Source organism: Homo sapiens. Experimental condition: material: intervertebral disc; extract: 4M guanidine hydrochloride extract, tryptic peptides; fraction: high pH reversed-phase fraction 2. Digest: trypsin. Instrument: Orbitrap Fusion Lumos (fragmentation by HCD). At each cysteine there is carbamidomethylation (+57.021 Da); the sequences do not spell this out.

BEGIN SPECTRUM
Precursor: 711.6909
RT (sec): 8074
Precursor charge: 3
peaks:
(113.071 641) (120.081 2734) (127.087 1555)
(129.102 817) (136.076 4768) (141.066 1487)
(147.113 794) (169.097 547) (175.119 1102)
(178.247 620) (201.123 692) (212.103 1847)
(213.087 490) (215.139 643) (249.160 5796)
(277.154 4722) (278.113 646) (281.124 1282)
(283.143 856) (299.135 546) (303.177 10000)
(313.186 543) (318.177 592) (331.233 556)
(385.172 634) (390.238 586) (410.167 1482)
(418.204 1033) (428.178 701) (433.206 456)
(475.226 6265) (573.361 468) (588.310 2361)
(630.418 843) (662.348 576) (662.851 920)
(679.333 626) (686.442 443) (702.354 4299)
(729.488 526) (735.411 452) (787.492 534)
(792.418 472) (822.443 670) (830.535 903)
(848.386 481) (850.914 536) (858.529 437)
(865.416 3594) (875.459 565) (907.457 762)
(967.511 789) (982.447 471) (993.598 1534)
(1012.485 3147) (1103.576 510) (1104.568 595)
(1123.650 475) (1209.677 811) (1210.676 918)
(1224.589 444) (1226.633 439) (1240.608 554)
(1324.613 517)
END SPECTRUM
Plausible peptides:
* IYLSDSLTGK[Carbamyl]FYNIGDQR (90%)
Elemental formula: C95H145N25O31
Calculated mass: 2132.0538 Da
Precursor mass error: -1.4 ppm
Backbone bonds with an ion: 13 of 17
Source protein: Target of Nesh-SH3 (ABI3BP, Q7Z7G0)
Protein positions: 982-999
Organism: Homo sapiens
Measured neutral mass: 2132.051 Da
Residues whose order the peaks leave open: I1-Y2, S4-S6, G9-K10
Annotation:
175.119 y1
303.177 y2
418.204 y3
475.226 y4
588.310 y5
702.354 y6
865.416 y7
1012.485 y8
1240.608 y10
277.154 b2
390.238 b3
679.333 b6
792.418 b7
848.386 y7-NH3
875.459 b8-H2O
1103.576 b10-H2O
249.160 a2
201.123 int(LS)
215.139 int(LT)
278.113 int(YN)
120.081 imm. F
136.076 imm. Y